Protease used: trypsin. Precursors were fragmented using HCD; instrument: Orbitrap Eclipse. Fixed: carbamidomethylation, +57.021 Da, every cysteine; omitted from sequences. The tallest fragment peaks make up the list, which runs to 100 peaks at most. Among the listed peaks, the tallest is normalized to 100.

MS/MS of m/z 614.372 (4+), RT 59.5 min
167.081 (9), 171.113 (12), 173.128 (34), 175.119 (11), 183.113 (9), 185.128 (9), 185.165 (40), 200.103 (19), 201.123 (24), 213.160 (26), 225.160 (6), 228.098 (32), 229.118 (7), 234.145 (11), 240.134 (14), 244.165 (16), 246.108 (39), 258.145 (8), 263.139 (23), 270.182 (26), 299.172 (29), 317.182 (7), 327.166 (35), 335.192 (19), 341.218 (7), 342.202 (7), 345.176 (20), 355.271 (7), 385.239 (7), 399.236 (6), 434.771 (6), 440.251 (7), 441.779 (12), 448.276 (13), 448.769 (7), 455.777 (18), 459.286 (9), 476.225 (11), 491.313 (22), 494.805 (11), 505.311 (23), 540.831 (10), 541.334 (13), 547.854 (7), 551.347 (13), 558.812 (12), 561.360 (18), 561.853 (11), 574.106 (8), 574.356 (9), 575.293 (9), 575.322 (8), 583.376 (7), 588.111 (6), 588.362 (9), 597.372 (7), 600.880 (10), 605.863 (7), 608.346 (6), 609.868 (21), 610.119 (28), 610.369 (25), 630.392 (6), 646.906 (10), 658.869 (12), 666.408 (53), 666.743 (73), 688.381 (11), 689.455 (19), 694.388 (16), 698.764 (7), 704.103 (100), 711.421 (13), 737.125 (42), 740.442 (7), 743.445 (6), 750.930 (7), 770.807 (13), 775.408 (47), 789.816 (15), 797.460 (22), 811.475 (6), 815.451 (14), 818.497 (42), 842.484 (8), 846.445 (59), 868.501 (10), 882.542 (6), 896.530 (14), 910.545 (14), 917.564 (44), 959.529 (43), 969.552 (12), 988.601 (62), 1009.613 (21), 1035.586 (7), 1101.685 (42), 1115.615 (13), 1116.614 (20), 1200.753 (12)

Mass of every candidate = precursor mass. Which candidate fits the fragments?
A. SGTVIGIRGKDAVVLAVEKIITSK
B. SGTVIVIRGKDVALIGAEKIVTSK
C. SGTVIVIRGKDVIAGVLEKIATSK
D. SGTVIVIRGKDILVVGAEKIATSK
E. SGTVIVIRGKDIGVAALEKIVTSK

Choice A (SGTVIGIRGKDAVVLAVEKIITSK). Matched ions (b and y): 22 for A, 9 for B, 11 for C, 9 for D and 13 for E.

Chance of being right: 99%
Matched peaks: internal-IG (171.11); internal-TV-CO (173.13); internal-TV-H2O (183.11); internal-LA (185.13); internal-VI-CO (185.17); internal-TV (201.12); internal-VI (213.16); b3-H2O (228.10); internal-VE (229.12); y2 (234.15); internal-EK-H2O (240.13); b3 (246.11); internal-EK (258.15); internal-VIG (270.18); y3-H2O (317.18); b4-H2O (327.17); y3 (335.19); b4 (345.18); internal-KII (355.27); b5-H2O (440.25); y4 (448.28); y8^2 (459.29); y9^2 (494.81); y10^2 (551.35); y5 (561.36); y11^2 (600.88); precursor-H2O^4 (609.87); precursor-NH3^4 (610.12); precursor-NH3^4 M+1 (610.37); y19^3 (666.41); y19^3 M+1 (666.74); y6 (689.46); y20^3 (704.10); y21^3 (737.13); y14^2 (743.45); y22^3 (770.81); y23^3 (789.82); y7 (818.50); y8 (917.56); y9 (988.60); y10 (1101.69); y11 (1200.75)